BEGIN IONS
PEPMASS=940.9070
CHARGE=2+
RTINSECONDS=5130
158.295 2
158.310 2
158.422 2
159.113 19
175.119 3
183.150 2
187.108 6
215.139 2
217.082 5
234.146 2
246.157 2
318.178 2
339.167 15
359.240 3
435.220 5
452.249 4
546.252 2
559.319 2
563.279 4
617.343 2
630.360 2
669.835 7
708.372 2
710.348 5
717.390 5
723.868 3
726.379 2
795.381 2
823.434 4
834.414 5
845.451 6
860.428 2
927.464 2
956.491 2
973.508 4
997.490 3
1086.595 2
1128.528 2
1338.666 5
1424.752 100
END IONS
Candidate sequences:
* SVTDCTSNFCLFQSNSK [very likely]
Modified residues: none | Molecular formula: C78H121N21O29S2 | Theoretical neutral mass: 1879.8080 Da | Explained intensity: 19% | Cleavages seen: 6 of 16 | Observed mass: 1879.799 Da
Explained peaks: 234.146 y2, 435.220 y4, 563.279 y5, 710.348 y6, 823.434 y7, 187.108 b2, 546.252 y5-NH3, 159.113 a2

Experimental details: Source organism: Rattus norvegicus. Digestion: trypsin. Note that the data were acquired on Q Exactive with HCD fragmentation.